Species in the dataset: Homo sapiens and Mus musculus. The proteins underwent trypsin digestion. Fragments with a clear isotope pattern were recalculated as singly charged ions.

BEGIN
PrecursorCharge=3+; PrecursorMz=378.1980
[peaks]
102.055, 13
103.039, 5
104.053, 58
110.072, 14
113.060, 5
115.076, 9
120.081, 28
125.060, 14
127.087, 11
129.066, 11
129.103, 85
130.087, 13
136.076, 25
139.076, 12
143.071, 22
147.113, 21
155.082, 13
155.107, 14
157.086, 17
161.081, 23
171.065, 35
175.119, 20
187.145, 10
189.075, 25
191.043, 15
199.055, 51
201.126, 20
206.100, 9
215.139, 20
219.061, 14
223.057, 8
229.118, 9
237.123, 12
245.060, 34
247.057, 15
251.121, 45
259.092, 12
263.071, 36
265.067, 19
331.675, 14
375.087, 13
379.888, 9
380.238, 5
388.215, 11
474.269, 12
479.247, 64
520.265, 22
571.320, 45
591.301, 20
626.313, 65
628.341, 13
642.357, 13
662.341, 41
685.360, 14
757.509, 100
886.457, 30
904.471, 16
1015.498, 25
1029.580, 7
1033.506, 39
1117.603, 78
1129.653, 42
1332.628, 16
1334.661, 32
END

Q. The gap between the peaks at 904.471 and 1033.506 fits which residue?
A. Gap: 129.035 | Match: glutamate (E) | Residue mass: 129.043

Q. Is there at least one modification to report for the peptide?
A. Yes, report carbamidomethylation on C9.

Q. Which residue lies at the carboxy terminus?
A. Arginine [R].

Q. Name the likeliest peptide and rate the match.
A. VEEIAAGKC[Carbamidomethyl]R
Certainty: very high

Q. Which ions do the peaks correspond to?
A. 175.12 [y1], 520.27 [y4], 591.30 [y5], 662.34 [y6], 331.68 [y6++], 388.22 [y7++], 904.47 [y8], 1033.51 [y9], 229.12 [b2], 886.46 [y8-H2O], 1015.50 [y9-H2O], 201.13 [a2], 102.06 [E immonium]